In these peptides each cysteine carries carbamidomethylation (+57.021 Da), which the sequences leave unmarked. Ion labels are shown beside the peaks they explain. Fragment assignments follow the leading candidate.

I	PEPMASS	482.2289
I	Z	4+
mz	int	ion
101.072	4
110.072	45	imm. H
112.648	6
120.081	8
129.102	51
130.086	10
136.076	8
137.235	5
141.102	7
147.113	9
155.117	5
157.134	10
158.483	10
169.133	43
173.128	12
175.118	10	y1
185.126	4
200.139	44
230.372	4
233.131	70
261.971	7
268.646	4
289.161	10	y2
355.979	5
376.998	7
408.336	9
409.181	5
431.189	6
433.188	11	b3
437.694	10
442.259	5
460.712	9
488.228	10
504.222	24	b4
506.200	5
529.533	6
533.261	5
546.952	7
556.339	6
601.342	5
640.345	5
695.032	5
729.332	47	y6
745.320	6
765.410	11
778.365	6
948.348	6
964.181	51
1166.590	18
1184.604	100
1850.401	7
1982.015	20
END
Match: RM(+15.99)EAINESLHPPMDNR (prob. 0.90)
Modifications: oxidation on M2
Formula: C78H128N26O27S2
Monoisotopic mass: 1924.8884 Da

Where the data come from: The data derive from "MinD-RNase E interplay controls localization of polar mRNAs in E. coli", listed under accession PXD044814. The sample under study is from Escherichia coli. The sample: strain: chi1488 (minicell-producing); material: minicells (cell poles); extract: anti-GFP pull-down of MS2-GFP-bound RNA, on-bead tryptic digest. Proteins were cut into peptides with trypsin. Instrument | Q Exactive Plus. The peak lists were processed by MaxQuant, which moves fragments of known charge to their 1+ m/z.